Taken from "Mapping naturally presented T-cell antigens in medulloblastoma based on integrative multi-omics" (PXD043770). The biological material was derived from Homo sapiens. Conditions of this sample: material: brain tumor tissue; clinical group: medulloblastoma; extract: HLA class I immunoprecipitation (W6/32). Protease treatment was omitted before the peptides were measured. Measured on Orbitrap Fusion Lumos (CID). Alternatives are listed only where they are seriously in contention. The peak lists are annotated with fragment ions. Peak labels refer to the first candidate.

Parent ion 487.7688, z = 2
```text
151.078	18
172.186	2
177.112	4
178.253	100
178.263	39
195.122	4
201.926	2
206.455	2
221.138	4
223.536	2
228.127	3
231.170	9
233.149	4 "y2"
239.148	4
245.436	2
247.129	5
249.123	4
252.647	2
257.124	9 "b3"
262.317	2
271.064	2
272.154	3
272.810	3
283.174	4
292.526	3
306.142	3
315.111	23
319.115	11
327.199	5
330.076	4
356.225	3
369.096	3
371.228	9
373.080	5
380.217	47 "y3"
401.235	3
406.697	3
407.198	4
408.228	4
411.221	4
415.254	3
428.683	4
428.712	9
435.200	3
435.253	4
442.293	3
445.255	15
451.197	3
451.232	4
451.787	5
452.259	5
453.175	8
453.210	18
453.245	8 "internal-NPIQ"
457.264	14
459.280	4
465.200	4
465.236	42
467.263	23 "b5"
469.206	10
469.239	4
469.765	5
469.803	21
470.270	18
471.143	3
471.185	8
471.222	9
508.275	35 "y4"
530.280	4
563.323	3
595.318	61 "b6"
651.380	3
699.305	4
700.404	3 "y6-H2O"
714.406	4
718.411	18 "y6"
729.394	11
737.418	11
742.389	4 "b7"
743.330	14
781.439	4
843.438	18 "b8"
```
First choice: AANPIQFTL
Estimated probability: 98%
Molecular formula: C45H71N11O13
Bonds covered: 5 of 8
Organism: Homo sapiens
Precursor neutral mass: 973.523 Da
Order taken from the database: A1-N3, P4-I5